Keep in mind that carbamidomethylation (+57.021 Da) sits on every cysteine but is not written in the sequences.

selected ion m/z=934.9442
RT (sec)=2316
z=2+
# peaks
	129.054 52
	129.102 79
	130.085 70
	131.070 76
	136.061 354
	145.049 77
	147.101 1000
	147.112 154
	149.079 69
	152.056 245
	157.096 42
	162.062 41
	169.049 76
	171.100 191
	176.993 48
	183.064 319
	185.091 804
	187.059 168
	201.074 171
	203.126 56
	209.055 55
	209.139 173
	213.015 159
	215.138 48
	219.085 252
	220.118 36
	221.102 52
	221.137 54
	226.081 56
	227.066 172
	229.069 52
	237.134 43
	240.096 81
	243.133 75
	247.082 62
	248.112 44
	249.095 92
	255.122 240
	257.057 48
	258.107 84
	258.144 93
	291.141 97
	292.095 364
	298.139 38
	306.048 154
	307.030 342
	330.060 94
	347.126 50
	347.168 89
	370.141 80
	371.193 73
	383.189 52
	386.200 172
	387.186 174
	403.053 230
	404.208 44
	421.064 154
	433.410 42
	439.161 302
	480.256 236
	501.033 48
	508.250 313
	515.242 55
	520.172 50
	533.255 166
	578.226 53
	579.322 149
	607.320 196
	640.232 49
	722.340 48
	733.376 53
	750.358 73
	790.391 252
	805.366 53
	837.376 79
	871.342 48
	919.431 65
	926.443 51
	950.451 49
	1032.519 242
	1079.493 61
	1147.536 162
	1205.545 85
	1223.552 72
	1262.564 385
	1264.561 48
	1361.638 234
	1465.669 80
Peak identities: 147.112 (y(1)+), 404.208 (y(3)+), 533.255 (y(4)+), 733.376 (y(6)+), 790.391 (y(7)+), 919.431 (y(8)+), 1032.519 (y(9)+), 1147.536 (y(10)+), 1262.564 (y(11)+), 1361.638 (y(12)+), 243.133 (b(2)+), 371.193 (b(3)+), 508.250 (b(4)+), 607.320 (b(5)+), 722.340 (b(6)+), 837.376 (b(7)+), 950.451 (b(8)+), 1079.493 (b(9)+), 1223.552 (b(11)+), 1465.669 (b(13)+), 129.102 (y(1)-H2O+), 130.085 (y(1)-NH3+), 258.144 (y(2)-H2O+), 386.200 (y(3)-H2O+), 387.186 (y(3)-NH3+), 515.242 (y(4)-H2O+), 805.366 (y(14)-NH3++), 1205.545 (b(11)-H2O+), 215.138 (a(2)+), 480.256 (a(4)+), 579.322 (a(5)+), 926.443 (precursor-NH3++)
Putative peptide: LEQHVDDLEGSLEQEK [99%]
Modifications: none
Molecular formula: C78H125N21O32
Precursor error: -3.3 ppm
Backbone bonds with an ion: 13 of 15
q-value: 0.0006
Measured neutral mass: 1867.874 Da
Residues the ladder does not order: L1-E2, Q14-E15

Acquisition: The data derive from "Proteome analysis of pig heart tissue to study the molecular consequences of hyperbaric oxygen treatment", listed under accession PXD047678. The sample comes from Sus scrofa domesticus. Heart tissue minced, Triton X-100 extraction into pellet (myofilaments) and supernatant, SDS solubilisation, FASP digestion, C18/SCX stage-tip fractionation; nanoLC-MS/MS on Q Exactive, C18 column, data-dependent acquisition, positive mode. Protein cleavage by trypsin. The fragmentation method was HCD, and the measurements were made on Q Exactive.